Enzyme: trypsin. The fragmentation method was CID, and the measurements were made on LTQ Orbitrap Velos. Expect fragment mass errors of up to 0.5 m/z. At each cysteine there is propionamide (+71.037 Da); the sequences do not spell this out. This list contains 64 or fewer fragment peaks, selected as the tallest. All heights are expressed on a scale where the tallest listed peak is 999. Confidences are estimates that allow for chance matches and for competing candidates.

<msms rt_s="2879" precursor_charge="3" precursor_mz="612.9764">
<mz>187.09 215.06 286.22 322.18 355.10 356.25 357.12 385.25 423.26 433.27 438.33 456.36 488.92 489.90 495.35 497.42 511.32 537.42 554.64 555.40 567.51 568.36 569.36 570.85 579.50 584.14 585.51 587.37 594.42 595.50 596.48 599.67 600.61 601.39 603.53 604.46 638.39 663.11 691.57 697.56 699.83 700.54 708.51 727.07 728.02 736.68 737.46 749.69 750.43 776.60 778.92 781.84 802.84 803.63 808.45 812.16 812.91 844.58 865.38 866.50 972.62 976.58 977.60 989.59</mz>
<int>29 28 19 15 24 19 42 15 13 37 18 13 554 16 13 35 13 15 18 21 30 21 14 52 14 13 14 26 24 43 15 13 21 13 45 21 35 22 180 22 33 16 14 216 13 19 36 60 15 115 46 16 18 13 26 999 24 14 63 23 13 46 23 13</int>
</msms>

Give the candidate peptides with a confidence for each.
{"TIAVAGLAFKPDTDDM[+15.9949]R": 0.99}

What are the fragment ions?
865.38 y7, 433.27 y7(2+), 497.42 y8(2+), 570.85 y9(2+), 663.11 y11(2+), 691.57 y12(2+), 727.07 y13(2+), 776.60 y14(2+), 812.16 y15(2+), 215.06 b2, 697.56 b8, 187.09 a2, 866.50 y7 isotope

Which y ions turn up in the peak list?
y7, y8, y9, y11, y12, y13, y14 and y15.

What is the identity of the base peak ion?
m/z 812.16 is due to y15(2+), that is, the last 15 residues (AVAGLAFKPDTDDMR), charge 2+.

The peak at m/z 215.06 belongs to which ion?
The annotation at m/z 215.06 is b2, which stands for the first 2 residues (TI), charge 1+.